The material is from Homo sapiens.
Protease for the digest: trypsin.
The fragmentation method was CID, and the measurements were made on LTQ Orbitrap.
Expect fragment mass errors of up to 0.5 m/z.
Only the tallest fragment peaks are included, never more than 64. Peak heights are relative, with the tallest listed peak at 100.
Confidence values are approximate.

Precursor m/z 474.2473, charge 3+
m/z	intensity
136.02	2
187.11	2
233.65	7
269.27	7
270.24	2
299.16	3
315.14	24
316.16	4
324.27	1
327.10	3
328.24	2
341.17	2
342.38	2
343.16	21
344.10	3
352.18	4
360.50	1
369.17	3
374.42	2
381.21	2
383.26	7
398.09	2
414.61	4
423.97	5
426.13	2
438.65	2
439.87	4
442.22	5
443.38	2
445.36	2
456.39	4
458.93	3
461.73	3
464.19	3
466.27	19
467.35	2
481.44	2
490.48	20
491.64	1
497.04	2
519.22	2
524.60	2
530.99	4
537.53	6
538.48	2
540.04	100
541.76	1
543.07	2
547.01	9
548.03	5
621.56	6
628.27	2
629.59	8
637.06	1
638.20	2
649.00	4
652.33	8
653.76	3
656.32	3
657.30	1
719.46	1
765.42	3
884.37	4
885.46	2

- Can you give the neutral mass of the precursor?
  By the relation M = (m/z − 1.00728) × 3, M is 1419.720 Da.

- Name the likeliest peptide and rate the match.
  [Acetyl]-TKTDPAPMAPPPR
Posterior probability: 0.90

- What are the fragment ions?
  369.17 y3 +PPR | 466.27 y4 +P | 765.42 y7 +PMA | 383.26 y7^2 | 656.32 b6 | 884.37 b8 +PM | 352.18 y3-NH3 | 657.30 b6 iso1 | 885.46 b8 iso1

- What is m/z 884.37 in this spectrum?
  The peak at m/z 884.37 belongs to b8, i.e. the first 8 residues (TKTDPAPM), charge 1+.

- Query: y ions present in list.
  y3, y4 and y7.

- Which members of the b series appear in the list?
  b6 and b8.

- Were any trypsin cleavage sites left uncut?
  Missed after K2; count 1.